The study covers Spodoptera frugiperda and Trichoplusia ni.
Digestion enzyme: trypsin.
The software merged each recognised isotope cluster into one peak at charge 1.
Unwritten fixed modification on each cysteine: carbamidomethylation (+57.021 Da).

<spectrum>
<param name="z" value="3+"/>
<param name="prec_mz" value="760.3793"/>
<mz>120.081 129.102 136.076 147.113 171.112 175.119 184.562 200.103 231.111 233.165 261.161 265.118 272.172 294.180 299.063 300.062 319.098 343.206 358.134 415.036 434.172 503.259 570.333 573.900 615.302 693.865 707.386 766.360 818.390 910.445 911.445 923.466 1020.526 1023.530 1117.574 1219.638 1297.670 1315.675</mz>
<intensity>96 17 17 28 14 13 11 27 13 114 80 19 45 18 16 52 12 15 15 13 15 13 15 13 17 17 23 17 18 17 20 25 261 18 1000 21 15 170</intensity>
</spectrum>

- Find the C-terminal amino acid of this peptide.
  Residue: arginine (R).

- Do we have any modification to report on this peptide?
  No reportable modification.

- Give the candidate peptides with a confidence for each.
  FLAQFNGDAPTPPSEHNLAPR 0.99

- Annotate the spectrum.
  - y1, 175.119
- y2, 272.172
- y3, 343.206
- y5, 570.333
- y6, 707.386
- y8, 923.466
- y9, 1020.526
- y10, 1117.574
- y12, 1315.675
- y13²⁺, 693.865
- y17²⁺, 910.445
- b2, 261.161
- y12-H2O, 1297.670
- a2, 233.165
- AQ internal, 200.103
- NGDA internal, 358.134
- imm. F, 120.081

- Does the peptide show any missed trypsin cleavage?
  Missed sites: 0.

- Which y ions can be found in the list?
  y1, y2, y3, y5, y6, y8, y9, y10, y12, y13 and y17.